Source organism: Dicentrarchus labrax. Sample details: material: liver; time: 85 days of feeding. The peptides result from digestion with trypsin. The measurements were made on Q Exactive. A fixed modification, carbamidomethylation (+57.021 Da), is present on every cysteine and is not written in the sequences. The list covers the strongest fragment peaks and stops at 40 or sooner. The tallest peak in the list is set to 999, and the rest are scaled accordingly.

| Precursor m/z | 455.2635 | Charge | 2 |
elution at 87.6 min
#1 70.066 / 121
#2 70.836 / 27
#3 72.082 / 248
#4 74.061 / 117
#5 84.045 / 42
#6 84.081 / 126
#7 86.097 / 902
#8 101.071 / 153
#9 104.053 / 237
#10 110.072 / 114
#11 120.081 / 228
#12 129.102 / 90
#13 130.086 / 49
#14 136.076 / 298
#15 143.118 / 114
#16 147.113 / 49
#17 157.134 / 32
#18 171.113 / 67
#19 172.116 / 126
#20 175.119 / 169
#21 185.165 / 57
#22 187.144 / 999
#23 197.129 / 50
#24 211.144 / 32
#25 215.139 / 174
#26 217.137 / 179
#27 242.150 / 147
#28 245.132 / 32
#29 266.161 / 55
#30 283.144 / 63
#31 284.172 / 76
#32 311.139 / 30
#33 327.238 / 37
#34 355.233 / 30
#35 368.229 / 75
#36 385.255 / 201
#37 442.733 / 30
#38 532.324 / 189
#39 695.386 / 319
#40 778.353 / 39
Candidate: TLYFPLR, fairly high, 95%
Mods: none
Chemical formula: C45H68N10O10
Bonds covered: 4 of 6
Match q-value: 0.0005
From protein: m7GpppX diphosphatase (dcps, A0A8C4EF07)
Precursor neutral mass: 908.512 Da
Order not fixed by the main ion series: T1-L2, P5-L6
Fragment ions:
#1 70.066 / 121 [imm. P]
#2 70.836 / 27 [none]
#3 72.082 / 248 [none]
#4 74.061 / 117 [a1]
#5 84.045 / 42 [none]
#6 84.081 / 126 [none]
#7 86.097 / 902 [imm. L/I]
#8 101.071 / 153 [none]
#9 104.053 / 237 [none]
#10 110.072 / 114 [none]
#11 120.081 / 228 [imm. F]
#12 129.102 / 90 [none]
#13 130.086 / 49 [none]
#14 136.076 / 298 [imm. Y]
#15 143.118 / 114 [none]
#16 147.113 / 49 [none]
#17 157.134 / 32 [none]
#18 171.113 / 67 [none]
#19 172.116 / 126 [none]
#20 175.119 / 169 [y1]
#21 185.165 / 57 [none]
#22 187.144 / 999 [a2]
#23 197.129 / 50 [b2-18]
#24 211.144 / 32 [internal PL]
#25 215.139 / 174 [b2]
#26 217.137 / 179 [none]
#27 242.150 / 147 [none]
#28 245.132 / 32 [none]
#29 266.161 / 55 [none]
#30 283.144 / 63 [internal YF-28]
#31 284.172 / 76 [none]
#32 311.139 / 30 [internal YF]
#33 327.238 / 37 [none]
#34 355.233 / 30 [none]
#35 368.229 / 75 [y3-17]
#36 385.255 / 201 [y3]
#37 442.733 / 30 [none]
#38 532.324 / 189 [y4]
#39 695.386 / 319 [y5]
#40 778.353 / 39 [none]